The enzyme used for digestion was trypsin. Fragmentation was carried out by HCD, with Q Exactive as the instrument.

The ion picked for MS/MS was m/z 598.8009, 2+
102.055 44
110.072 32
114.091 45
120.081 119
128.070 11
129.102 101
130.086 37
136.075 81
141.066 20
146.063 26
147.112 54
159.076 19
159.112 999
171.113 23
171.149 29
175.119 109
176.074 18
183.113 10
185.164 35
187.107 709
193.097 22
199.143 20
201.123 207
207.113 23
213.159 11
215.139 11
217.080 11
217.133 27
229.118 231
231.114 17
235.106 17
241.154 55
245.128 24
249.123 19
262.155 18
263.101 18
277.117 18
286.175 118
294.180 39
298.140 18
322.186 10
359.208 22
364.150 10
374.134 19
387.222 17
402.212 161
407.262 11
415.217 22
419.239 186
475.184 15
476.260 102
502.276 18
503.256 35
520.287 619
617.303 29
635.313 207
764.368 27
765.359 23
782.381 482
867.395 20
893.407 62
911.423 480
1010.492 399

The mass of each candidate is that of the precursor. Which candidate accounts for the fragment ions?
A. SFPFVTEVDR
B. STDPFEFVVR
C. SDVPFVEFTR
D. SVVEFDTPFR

Final answer: D, SVVEFDTPFR. Matches among the b and y ions: 2 for A, 1 for B, 1 for C and 11 for D.

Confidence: 99%
Fragment ions: a2 159.112, b2 187.107, y4 520.287, y6 782.381, y7 911.423, y8 1010.492, internal VE 229.118, y5 635.313, internal VE-CO 201.123, y3 419.239, y3-NH3 402.212, F immonium 120.081, b3 286.175, y1 175.119, y7-H2O 893.407, E immonium 102.055, y4-NH3 503.256, internal VV-CO 171.149, y5-H2O 617.303, y6-H2O 764.368, internal PF-CO 217.133, internal PF 245.128, y6-NH3 765.359, b4 415.217, internal VV 199.143, internal EF-CO 249.123, internal FD 263.101, internal EF 277.117, y4-H2O 502.276, a4 387.222, internal FD-CO 235.106, internal DT 217.080, internal FDT 364.150, y2 322.186